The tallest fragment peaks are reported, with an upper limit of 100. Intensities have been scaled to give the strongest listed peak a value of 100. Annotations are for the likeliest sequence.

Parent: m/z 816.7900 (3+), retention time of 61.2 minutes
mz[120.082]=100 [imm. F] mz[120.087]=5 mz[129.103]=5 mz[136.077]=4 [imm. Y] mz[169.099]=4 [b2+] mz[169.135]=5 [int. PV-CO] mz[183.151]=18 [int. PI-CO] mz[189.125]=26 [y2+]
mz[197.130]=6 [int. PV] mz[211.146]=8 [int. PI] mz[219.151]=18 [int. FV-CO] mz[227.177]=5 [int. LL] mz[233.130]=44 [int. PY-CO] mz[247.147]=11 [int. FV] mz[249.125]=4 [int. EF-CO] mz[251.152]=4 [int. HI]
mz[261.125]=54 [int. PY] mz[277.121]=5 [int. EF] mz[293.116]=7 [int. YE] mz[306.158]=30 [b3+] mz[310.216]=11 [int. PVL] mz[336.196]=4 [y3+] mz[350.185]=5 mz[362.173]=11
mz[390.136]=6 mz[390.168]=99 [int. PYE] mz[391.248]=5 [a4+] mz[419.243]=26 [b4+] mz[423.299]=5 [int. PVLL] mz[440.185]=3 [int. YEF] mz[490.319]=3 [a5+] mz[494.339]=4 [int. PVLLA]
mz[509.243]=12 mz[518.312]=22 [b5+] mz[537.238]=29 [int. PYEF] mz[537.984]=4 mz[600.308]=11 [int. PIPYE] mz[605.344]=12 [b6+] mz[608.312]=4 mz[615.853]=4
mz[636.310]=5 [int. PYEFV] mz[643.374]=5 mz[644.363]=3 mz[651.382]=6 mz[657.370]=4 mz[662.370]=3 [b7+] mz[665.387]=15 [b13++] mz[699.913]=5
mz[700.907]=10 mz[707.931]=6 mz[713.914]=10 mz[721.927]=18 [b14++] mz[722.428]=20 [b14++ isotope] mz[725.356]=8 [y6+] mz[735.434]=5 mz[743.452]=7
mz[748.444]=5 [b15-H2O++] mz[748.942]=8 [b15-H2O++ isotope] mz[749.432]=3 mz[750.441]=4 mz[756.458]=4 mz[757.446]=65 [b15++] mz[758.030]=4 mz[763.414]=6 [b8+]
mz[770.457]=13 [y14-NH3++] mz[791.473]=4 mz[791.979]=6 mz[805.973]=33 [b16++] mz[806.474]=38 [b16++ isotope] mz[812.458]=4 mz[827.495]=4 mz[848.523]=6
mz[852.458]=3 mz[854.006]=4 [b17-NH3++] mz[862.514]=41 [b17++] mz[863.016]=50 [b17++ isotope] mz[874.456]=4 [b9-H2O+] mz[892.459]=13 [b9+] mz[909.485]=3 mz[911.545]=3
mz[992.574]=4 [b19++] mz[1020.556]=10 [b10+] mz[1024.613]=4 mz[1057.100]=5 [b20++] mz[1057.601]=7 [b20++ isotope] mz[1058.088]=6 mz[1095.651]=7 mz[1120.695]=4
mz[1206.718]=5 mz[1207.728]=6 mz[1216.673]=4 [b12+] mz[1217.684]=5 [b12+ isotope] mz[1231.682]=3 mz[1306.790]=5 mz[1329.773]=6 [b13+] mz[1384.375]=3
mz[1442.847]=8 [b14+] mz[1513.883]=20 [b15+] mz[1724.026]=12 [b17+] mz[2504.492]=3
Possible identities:
  PAHIVSGTEKPVLLAPIPYEFVA	near certain
PTMs: none; Formula: C117H182N26O31; Matched intensity: 83%; Cleavages seen: 18 of 22; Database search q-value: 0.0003; Protein match: Large ribosomal subunit protein eL21 (LOC113508567, A0A7E5X4C0); Neutral mass: 2447.348 Da; Residues whose order the peaks leave open: P1-A2, P11-V12, P18-Y19, V22-A23

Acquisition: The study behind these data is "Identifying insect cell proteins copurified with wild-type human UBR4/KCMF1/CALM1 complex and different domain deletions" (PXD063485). Derived from Trichoplusia ni. The enzyme used for digestion was trypsin. Acquisition details: instrument Orbitrap Exploris 480, fragmentation HCD.